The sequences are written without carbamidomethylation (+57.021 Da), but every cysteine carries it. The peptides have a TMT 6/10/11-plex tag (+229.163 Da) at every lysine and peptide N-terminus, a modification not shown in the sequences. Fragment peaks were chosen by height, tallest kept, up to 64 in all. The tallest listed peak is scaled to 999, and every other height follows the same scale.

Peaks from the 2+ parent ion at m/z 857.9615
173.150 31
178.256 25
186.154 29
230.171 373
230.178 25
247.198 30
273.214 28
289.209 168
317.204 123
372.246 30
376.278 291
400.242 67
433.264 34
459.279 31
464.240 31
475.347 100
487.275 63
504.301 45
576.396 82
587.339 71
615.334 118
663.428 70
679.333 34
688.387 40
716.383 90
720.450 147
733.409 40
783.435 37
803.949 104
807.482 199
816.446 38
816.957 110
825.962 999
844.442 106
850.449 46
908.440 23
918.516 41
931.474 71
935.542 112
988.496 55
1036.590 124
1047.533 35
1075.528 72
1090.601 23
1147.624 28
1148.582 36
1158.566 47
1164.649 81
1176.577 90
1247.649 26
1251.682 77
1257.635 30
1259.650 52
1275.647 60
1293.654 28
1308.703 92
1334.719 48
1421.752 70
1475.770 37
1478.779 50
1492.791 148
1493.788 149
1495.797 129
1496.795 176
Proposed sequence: SM(+15.99)SQTQSGSTVK
Assignment confidence: 99%
Calculated mass: 1713.8973 Da | Mass error: +6.5 ppm | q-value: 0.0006 | Source protein: Protease 1 (P15636) | Protein positions: 300-311 | Order not fixed by the main ion series: none
Fragment annotation: intact tag at 230.17 | a1 at 289.21 | b1 at 317.20 | y1 at 376.28 | b2-CH4SO at 400.24 | b2 at 464.24 | y2 at 475.35 | b3-CH4SO at 487.28 | y3 at 576.40 | b4-CH4SO at 615.33 | y4 at 663.43 | b4 at 679.33 | b5-CH4SO at 716.38 | y5 at 720.45 | y6 at 807.48 | precursor-CH4SO^2 at 825.96 | b6-CH4SO at 844.44 | b6 at 908.44 | y7-NH3 at 918.52 | b7-CH4SO at 931.47 | y7 at 935.54 | b8-CH4SO at 988.50 | y8 at 1036.59 | b9-CH4SO at 1075.53 | y9-NH3 at 1147.62 | y9 at 1164.65 | b10-CH4SO at 1176.58 | y10 at 1251.68 | b11-CH4SO at 1275.65 | y11-CH4SO at 1334.72

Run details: Species sampled: Desulfitobacterium hafniense DCB-2. Sample details: strain: DCB-2; material: cells; extract: OFF-Gel peptide fraction; fraction: 12. The digestion used trypsin. The fragmentation method was HCD, and the measurements were made on Orbitrap Fusion Lumos.